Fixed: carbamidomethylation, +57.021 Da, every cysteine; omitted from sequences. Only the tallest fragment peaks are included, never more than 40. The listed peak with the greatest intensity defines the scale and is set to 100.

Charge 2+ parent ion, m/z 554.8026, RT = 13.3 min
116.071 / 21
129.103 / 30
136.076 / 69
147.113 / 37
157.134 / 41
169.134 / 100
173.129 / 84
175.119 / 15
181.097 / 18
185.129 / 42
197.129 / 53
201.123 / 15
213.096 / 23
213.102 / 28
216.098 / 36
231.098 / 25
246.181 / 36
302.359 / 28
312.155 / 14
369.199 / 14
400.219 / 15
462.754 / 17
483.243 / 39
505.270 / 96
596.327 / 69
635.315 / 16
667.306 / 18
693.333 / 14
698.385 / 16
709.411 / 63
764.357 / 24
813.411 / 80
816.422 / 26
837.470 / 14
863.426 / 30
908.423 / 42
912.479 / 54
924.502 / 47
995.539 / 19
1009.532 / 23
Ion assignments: y(1)-H2O 129.10, y(1) 147.11, a(2) 169.13, b(2) 197.13, y(2) 246.18, int(PVD) 312.16, y(9)^2 505.27, b(6) 635.32, y(6) 698.39, y(7) 813.41, b(8) 863.43, y(8) 912.48, y(9) 1009.53
Best hit: VPVDSHVEVK
Certainty: very strong
PTMs: none
Matched intensity: 40%
Organism: Legionella pneumophila
Precursor neutral mass: 1107.591 Da
Apparently also in the isolation window: IASQIINHGR [z=2] - y(1) 175.12, b(2) 185.13, y(3) 369.20, b(4) 400.22, y(4) 483.24, y(5) 596.33, y(6) 709.41, y(7) 837.47, y(8) 924.50, y(9) 995.54

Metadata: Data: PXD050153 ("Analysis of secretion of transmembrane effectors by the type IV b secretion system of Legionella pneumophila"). Sample: Legionella pneumophila. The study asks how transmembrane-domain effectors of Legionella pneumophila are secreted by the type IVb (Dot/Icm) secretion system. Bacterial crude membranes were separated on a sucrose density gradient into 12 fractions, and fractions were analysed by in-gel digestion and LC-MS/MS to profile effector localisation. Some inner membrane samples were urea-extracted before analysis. Protein cleavage by trypsin. The fragmentation method was HCD, and the measurements were made on Q Exactive.